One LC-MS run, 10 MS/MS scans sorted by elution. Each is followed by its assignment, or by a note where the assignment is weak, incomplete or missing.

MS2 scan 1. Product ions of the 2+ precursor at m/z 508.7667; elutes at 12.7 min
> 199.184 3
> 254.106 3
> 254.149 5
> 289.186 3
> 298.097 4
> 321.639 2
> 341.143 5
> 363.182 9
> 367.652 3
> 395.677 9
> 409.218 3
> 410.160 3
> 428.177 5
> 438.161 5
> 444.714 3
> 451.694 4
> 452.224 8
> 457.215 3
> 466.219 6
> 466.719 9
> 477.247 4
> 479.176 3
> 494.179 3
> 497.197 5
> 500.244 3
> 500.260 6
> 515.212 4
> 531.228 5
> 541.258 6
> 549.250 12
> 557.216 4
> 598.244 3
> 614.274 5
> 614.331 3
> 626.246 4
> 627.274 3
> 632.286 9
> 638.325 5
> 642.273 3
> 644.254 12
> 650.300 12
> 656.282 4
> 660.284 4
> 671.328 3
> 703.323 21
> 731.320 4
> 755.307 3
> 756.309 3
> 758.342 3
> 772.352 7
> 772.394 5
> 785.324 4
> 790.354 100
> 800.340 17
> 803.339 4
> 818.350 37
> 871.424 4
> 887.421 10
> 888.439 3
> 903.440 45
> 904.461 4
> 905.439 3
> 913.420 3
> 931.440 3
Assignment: LLSAT[Dehydrated]GESEK [70%]; alternatively LLS[Dehydrated]ATGESEK [10%]
Marked peaks (best match): 341.143 int AT[Dehydrated]GE, 363.182 y3, 395.677 y8^2+, 452.224 y9^2+, 549.250 y5, 614.274 y6-H2O, 632.286 y6, 703.323 y7, 772.352 y8-H2O, 790.354 y8, 903.440 y9

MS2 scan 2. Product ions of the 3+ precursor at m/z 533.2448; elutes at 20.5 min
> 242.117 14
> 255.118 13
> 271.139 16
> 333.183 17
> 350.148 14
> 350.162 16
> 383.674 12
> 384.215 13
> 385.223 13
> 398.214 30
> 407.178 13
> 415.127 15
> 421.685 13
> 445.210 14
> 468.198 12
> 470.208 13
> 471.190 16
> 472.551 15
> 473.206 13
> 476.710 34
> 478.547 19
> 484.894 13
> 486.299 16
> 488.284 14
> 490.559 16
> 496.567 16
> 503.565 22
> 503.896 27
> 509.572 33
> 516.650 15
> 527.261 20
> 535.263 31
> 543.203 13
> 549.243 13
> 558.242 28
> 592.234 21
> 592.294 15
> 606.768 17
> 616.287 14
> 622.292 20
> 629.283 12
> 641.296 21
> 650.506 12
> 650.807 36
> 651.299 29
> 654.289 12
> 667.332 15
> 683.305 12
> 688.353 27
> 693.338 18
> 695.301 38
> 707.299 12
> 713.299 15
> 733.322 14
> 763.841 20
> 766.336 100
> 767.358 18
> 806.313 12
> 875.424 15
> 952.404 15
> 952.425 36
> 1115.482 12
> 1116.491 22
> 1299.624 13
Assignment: AGST[Dehydrated]ALYWAC[Carbamidomethyl]HGGHK [45%]; alternatively AGS[Dehydrated]TALYWAC[Carbamidomethyl]HGGHK [30%]
Marked peaks (best match): 383.674 y7^2+, 398.214 y4, 468.198 y8-NH3^2+, 476.710 y8^2+, 490.559 y13^3+, 535.263 y5, 558.242 y9^2+, 629.283 b12^2+, 683.305 y12-NH3^2+, 695.301 y6, 763.841 y14^2+, 766.336 y7, 952.425 y8, 1115.482 y9, 1299.624 y11

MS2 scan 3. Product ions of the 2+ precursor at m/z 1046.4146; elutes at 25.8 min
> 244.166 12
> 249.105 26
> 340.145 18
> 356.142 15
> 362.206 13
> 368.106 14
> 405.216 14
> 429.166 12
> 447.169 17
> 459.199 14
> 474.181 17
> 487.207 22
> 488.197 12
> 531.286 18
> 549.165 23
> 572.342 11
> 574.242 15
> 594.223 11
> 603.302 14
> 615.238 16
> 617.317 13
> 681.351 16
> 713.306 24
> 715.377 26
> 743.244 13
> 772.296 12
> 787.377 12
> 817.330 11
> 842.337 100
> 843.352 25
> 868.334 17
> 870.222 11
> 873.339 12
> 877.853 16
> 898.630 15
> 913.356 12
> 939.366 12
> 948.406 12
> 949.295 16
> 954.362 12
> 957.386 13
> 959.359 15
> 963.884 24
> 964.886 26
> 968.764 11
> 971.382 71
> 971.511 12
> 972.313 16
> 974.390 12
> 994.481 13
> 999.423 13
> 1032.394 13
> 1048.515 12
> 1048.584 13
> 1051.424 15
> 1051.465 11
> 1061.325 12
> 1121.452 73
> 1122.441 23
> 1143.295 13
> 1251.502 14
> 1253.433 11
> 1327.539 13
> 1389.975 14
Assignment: VEEEPEEEPEETAEDTTE [90%]
Monoisotopic mass: 2090.8175 Da
Marked peaks: 249.105 y2, 340.145 b3-H2O, 356.142 int EEP, 447.169 y4-H2O, 487.207 b4, 594.223 y5, 713.306 b6, 842.337 b7, 971.382 b8, 1121.452 y10

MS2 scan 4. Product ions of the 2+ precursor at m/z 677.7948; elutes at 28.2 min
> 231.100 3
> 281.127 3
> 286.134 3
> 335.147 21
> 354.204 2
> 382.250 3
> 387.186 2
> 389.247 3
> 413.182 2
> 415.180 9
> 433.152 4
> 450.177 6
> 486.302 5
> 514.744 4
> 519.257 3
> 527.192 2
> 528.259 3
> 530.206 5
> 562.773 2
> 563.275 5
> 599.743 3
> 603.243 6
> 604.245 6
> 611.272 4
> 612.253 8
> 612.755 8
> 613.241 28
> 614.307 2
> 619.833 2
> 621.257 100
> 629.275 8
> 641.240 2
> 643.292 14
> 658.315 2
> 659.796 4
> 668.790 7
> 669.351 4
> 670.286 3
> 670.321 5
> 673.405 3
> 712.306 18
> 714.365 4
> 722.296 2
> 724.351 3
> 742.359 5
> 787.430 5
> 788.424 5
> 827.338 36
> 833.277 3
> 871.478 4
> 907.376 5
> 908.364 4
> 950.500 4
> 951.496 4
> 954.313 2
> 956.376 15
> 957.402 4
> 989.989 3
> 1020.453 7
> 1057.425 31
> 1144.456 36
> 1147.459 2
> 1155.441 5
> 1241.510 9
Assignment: LPSTEDVYDC[Carbamidomethyl]R [99%]
Monoisotopic mass: 1353.5871 Da
Marked peaks: 335.147 y2, 415.180 int PSTE, 433.152 y3-NH3, 450.177 y3, 528.259 b5, 530.206 int PSTED, 612.253 y10-H2O^2+, 612.755 y10-H2O^2+ isotope, 613.241 y4, 621.257 y10^2+, 629.275 int PSTEDV, 643.292 b6, 668.790 prec-H2O^2+, 712.306 y5, 714.365 a7, 724.351 b7-H2O, 742.359 b7, 827.338 y6, 956.376 y7, 1020.453 b9, 1057.425 y8, 1144.456 y9, 1241.510 y10

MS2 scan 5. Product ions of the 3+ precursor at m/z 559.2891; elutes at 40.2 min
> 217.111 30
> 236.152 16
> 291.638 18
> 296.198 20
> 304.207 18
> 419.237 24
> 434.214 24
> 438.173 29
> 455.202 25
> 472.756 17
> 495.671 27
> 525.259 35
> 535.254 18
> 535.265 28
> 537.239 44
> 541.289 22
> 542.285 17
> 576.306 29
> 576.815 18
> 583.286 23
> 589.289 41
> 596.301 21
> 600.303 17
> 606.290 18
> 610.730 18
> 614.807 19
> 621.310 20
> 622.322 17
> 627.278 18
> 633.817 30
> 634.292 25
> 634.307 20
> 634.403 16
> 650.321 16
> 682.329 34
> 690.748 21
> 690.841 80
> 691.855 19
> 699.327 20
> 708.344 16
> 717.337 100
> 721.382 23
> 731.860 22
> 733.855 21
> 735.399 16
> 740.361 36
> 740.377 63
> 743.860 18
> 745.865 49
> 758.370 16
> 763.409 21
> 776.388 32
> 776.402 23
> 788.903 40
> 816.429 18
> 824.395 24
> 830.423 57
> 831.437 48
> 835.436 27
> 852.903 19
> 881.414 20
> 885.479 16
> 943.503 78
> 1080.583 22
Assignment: [Delta:H(2)C(2)]-VAVNDAHLLQYNHR [65%]
Marked peaks: 296.198 b3, 438.173 int NDAH, 525.259 b5, 576.306 y9^2+, 589.289 y4, 596.301 b6, 633.817 y10^2+, 682.329 y11-NH3^2+, 690.841 y11^2+, 717.337 y5, 731.860 y12-NH3^2+, 740.377 y12^2+, 830.423 y6, 943.503 y7, 1080.583 y8

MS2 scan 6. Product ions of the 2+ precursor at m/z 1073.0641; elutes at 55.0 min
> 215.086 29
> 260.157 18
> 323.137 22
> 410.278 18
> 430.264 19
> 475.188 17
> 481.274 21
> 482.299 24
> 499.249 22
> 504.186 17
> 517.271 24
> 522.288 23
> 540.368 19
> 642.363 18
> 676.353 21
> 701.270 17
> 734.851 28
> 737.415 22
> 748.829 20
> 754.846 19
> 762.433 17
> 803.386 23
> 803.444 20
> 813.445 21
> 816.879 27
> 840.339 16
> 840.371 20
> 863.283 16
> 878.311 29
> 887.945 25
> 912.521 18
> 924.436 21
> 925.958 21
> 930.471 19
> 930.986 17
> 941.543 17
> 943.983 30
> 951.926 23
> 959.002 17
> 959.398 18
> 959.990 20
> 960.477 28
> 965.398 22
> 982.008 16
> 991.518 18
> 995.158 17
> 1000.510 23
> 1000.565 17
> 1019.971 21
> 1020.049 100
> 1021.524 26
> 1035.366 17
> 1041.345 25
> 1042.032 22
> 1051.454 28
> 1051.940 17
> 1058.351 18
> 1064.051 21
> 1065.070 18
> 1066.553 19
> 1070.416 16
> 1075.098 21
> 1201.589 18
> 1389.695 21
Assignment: ILSLIC[Carbamidomethyl]NSSSEKPTVQQLQ [55%]
Marked peaks: 260.157 y2, 499.249 y4-NH3, 540.368 b5, 803.386 y14^2+, 813.445 y7, 941.543 y8, 959.990 y17^2+, 991.518 b18-NH3^2+, 1064.051 prec-H2O^2+

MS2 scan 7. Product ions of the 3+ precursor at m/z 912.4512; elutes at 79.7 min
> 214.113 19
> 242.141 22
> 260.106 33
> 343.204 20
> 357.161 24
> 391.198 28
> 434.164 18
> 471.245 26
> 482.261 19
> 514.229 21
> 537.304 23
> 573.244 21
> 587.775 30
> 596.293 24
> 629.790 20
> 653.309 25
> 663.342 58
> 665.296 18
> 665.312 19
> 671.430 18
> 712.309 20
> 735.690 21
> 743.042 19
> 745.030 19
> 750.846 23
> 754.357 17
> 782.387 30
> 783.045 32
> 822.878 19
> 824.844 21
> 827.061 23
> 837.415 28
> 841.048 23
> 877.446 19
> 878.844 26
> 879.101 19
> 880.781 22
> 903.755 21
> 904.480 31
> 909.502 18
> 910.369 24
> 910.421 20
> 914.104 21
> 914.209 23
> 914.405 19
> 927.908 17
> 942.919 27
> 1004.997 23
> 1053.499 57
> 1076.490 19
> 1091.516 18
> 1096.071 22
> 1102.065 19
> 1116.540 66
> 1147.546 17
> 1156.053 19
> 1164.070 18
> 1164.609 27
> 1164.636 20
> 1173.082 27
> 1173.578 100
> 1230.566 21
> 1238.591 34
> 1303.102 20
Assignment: HSLPDLPYDYGALEPHINAQIMQL [50%]
Marked peaks: 391.198 y3, 629.790 b11^2+, 663.342 b6, 665.312 b12^2+, 1116.540 b20^2+, 1164.070 b21-H2O^2+, 1164.609 y10, 1173.082 b21^2+, 1238.591 b22^2+

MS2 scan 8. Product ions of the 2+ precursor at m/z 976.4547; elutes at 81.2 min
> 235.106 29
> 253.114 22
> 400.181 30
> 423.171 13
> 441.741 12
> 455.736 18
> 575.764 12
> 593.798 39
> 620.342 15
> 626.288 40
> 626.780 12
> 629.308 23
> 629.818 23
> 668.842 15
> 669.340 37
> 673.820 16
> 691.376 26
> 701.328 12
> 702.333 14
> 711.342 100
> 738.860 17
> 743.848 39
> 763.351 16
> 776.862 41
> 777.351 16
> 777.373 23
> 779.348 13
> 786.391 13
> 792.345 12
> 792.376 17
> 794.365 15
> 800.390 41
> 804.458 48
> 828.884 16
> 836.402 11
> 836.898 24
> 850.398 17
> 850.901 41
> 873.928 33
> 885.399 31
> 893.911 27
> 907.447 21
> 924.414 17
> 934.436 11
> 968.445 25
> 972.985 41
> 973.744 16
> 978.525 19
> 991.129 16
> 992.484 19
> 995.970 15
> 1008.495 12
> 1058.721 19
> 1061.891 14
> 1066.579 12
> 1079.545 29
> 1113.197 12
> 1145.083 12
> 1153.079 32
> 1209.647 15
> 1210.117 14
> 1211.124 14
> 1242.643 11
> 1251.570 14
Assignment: TPGTWNHITDQIGMFSF [99%]
Monoisotopic mass: 1950.8934 Da
Marked peaks: 235.106 y2-H2O, 253.114 y2, 400.181 y3, 423.171 int GMFS, 626.288 b11^2+, 673.820 b12-H2O^2+, 701.328 y6, 702.333 b13-H2O^2+, 711.342 b13^2+, 776.862 b14^2+, 794.365 b7, 850.398 b15^2+, 885.399 b16-NH3^2+, 893.911 b16^2+, 907.447 b8, 1008.495 b9, 1251.570 b11

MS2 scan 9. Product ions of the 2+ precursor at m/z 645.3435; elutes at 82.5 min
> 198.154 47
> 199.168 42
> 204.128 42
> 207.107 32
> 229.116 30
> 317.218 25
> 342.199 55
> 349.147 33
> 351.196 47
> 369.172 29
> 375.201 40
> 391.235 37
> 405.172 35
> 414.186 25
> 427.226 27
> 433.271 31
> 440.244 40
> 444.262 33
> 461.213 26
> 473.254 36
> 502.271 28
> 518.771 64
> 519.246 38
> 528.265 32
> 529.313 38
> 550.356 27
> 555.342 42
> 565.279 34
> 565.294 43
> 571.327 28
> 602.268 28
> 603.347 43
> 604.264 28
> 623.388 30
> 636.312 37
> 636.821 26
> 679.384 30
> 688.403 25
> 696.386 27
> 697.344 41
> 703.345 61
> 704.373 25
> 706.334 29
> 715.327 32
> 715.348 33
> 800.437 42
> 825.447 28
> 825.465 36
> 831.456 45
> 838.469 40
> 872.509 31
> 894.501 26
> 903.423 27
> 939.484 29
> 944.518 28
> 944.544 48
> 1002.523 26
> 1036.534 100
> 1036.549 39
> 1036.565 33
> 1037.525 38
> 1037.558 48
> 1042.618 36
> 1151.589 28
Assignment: [Delta:H(2)C(2)]-LNPNFLVDFGK [40%]
Marked peaks: 351.196 b3, 518.771 y9^2+, 565.294 y5, 636.821 prec-NH3^2+, 825.447 y7, 939.484 b8, 1036.549 y9, 1037.558 y9 isotope

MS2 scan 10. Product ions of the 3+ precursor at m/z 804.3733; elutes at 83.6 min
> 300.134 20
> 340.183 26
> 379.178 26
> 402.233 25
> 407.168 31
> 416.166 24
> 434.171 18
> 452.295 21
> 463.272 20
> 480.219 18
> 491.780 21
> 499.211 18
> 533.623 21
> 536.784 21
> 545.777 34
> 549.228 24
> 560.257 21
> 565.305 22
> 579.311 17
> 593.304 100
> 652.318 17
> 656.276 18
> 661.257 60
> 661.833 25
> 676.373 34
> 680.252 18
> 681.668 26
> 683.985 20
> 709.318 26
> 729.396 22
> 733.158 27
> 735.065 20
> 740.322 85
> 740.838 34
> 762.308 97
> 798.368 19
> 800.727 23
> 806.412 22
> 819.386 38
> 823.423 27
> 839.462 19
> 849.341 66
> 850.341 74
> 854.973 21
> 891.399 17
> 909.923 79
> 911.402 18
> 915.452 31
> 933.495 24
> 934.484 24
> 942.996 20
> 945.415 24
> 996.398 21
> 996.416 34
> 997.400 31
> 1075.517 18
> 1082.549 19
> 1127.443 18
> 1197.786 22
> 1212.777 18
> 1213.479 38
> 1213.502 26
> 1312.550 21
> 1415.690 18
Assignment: FNFLAPELPAVSEFSTSETMGH [90%]
Monoisotopic mass: 2410.1151 Da
Marked peaks: 340.183 int PEL, 416.166 y8-H2O^2+, 593.304 b5, 656.276 y12^2+, 661.257 y6, 740.322 y14^2+, 762.308 y7, 798.368 prec-H2O^3+, 849.341 y8, 909.923 y17^2+, 915.452 b8-NH3, 945.415 y18^2+, 996.416 y9, 1075.517 y20^2+, 1082.549 b10-H2O

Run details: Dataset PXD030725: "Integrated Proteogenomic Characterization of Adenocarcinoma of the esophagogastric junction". Organism of origin: Homo sapiens. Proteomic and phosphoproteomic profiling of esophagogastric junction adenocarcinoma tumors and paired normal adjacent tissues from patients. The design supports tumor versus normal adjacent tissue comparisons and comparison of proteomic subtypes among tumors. The sample: material: esophagogastric junction tissue. Peptides were generated by digestion with trypsin. Acquisition was done on autoflex.